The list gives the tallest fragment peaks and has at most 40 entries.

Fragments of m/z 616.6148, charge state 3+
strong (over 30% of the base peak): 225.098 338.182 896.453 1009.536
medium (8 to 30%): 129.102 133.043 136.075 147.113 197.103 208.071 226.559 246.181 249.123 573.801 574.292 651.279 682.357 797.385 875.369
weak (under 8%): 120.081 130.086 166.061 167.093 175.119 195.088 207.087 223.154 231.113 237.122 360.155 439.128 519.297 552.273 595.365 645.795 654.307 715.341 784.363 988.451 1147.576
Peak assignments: 120.081: immonium F; 133.043: immonium C(cam); 136.075: immonium Y; 175.119: y1; 249.123: a2; 360.155: b3-H2O; 574.292: y10++; 595.365: y5; 645.795: y11-NH3++; 654.307: y11++; 1147.576: y10
First choice: EFTYC(+57.02)PGC(+57.02)THGIIHR
Reliability: fairly confident
Modifications: carbamidomethylation on C5 and carbamidomethylation on C8 | Molecular formula: C80H118N24O23S2 | Calculated monoisotopic mass: 1846.8243 Da | Backbone bonds with an ion: 4 of 14 | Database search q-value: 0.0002 | Protein match: 2-oxoacid:ferredoxin oxidoreductase, beta subunit (Ferpe_0350, H9UAE8) | Protein positions: 17-31 | Measured neutral mass: 1846.823 Da

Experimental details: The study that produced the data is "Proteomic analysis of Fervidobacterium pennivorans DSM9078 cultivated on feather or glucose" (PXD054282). The sample derives from Fervidobacterium pennivorans DSM 9078. The sample: strain: DSM 9078; genome: CP003260. Enzyme: trypsin. Analysis was carried out on Orbitrap Exploris 480.